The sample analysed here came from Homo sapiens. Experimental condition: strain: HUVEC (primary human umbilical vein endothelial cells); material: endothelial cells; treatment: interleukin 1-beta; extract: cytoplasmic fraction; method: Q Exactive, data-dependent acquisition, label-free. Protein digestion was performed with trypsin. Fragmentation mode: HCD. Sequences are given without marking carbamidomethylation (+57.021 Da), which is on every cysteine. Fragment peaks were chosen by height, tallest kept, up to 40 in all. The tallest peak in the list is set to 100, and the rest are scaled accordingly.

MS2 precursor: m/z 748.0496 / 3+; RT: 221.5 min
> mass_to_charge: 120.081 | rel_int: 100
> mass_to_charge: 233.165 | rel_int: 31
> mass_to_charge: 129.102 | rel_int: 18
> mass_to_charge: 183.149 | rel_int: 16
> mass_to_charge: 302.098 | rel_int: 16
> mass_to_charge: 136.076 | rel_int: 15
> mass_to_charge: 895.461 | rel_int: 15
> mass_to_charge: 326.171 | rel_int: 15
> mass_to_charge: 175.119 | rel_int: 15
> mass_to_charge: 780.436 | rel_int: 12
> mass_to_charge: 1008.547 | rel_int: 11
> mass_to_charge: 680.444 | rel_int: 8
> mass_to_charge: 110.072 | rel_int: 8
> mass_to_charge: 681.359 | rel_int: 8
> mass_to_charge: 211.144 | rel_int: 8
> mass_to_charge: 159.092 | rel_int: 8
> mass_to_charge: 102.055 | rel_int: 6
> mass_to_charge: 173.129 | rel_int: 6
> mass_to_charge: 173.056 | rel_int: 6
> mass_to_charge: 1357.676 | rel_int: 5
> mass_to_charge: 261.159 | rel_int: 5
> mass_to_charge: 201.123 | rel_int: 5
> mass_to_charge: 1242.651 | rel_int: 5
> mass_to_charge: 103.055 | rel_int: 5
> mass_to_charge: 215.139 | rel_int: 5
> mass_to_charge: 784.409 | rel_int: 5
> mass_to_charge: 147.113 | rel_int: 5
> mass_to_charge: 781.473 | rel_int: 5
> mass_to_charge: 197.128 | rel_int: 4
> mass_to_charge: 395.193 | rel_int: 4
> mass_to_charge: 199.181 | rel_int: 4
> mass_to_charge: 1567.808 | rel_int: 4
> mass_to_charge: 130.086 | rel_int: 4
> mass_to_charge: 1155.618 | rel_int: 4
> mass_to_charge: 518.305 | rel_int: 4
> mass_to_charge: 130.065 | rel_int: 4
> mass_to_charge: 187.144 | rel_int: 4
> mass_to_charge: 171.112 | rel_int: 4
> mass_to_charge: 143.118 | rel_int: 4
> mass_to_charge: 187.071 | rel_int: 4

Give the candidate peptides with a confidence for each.
1) FLDGELPLDSFIDVYQSKR [near certain]

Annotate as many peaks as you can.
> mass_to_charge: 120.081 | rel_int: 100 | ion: imm. F
> mass_to_charge: 233.165 | rel_int: 31 | ion: a2
> mass_to_charge: 129.102 | rel_int: 18 | ion: n/a
> mass_to_charge: 183.149 | rel_int: 16 | ion: internal LP-CO
> mass_to_charge: 302.098 | rel_int: 16 | ion: internal DGE
> mass_to_charge: 136.076 | rel_int: 15 | ion: imm. Y
> mass_to_charge: 895.461 | rel_int: 15 | ion: y7
> mass_to_charge: 326.171 | rel_int: 15 | ion: internal PLD
> mass_to_charge: 175.119 | rel_int: 15 | ion: y1
> mass_to_charge: 780.436 | rel_int: 12 | ion: y6
> mass_to_charge: 1008.547 | rel_int: 11 | ion: y8
> mass_to_charge: 680.444 | rel_int: 8 | ion: n/a
> mass_to_charge: 110.072 | rel_int: 8 | ion: n/a
> mass_to_charge: 681.359 | rel_int: 8 | ion: n/a
> mass_to_charge: 211.144 | rel_int: 8 | ion: internal LP
> mass_to_charge: 159.092 | rel_int: 8 | ion: n/a
> mass_to_charge: 102.055 | rel_int: 6 | ion: imm. E
> mass_to_charge: 173.129 | rel_int: 6 | ion: n/a
> mass_to_charge: 173.056 | rel_int: 6 | ion: internal DG
> mass_to_charge: 1357.676 | rel_int: 5 | ion: y11
> mass_to_charge: 261.159 | rel_int: 5 | ion: b2
> mass_to_charge: 201.123 | rel_int: 5 | ion: n/a
> mass_to_charge: 1242.651 | rel_int: 5 | ion: y10
> mass_to_charge: 103.055 | rel_int: 5 | ion: n/a
> mass_to_charge: 215.139 | rel_int: 5 | ion: n/a
> mass_to_charge: 784.409 | rel_int: 5 | ion: y13++
> mass_to_charge: 147.113 | rel_int: 5 | ion: n/a
> mass_to_charge: 781.473 | rel_int: 5 | ion: n/a
> mass_to_charge: 197.128 | rel_int: 4 | ion: n/a
> mass_to_charge: 395.193 | rel_int: 4 | ion: n/a
> mass_to_charge: 199.181 | rel_int: 4 | ion: n/a
> mass_to_charge: 1567.808 | rel_int: 4 | ion: y13
> mass_to_charge: 130.086 | rel_int: 4 | ion: n/a
> mass_to_charge: 1155.618 | rel_int: 4 | ion: y9
> mass_to_charge: 518.305 | rel_int: 4 | ion: y4
> mass_to_charge: 130.065 | rel_int: 4 | ion: n/a
> mass_to_charge: 187.144 | rel_int: 4 | ion: n/a
> mass_to_charge: 171.112 | rel_int: 4 | ion: n/a
> mass_to_charge: 143.118 | rel_int: 4 | ion: n/a
> mass_to_charge: 187.071 | rel_int: 4 | ion: internal GE

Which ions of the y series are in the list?
y1, y4, y6, y7, y8, y9, y10, y11 and y13.

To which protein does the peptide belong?
Vacuolar protein sorting-associated protein 37B (VPS37B, Q9H9H4), residues 128 to 146.

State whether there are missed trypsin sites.
The peptide has 1, after K18.